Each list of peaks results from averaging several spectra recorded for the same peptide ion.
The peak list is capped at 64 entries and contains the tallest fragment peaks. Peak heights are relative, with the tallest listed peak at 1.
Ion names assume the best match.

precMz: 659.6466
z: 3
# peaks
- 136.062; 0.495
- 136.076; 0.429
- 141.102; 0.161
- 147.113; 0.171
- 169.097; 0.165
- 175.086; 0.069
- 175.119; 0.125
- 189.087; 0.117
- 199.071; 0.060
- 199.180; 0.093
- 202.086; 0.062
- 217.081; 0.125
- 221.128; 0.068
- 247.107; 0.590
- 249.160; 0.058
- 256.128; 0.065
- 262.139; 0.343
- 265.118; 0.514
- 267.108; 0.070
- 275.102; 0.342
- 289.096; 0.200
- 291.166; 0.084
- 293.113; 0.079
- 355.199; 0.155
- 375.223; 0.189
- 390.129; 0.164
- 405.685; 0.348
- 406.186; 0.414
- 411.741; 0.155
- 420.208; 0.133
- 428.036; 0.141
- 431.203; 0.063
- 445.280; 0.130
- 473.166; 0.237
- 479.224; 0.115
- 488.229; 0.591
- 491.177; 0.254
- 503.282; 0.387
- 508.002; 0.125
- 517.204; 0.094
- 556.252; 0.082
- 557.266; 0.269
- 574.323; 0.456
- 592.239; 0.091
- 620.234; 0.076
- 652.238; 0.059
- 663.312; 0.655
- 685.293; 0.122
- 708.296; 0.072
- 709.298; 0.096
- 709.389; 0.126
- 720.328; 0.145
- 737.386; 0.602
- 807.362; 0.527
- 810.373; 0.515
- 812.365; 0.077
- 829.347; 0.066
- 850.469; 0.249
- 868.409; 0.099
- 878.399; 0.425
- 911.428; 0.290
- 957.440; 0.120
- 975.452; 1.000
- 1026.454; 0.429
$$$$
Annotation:
y_1+	147.11
y_3+	291.17
y_4+	420.21
y_5+	557.27
y_6+	720.33
y_7+	807.36
y_8+	878.40
y_9+	975.45
y_9++	488.23
y_9-H2O+	957.44
y_9-H2O++	479.22
a_2+	199.18
int PAS	256.13
int SYHE	517.20
int PASYH	556.25
int PASYHE	685.29
immonium Y	136.08
Leading candidate: LLK[Hex]EY[Phospho]LPASYHEGSK
P(correct): 99%
Chemical formula: C86H134N19O32P | Monoisotopic mass: 1975.9180 Da | Matched intensity: 30% | Bond coverage: 8 of 14 | Protein match: Bifunctional aldehyde-alcohol dehydrogenase AdhE (adhE, P0A9Q7) | Protein positions: 681-695 | Protein's organism: Escherichia coli | Stretches of unproven order: L1-L6, G13-S14

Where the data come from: Species of origin: Escherichia coli. MS/MS fragmentation: HCD.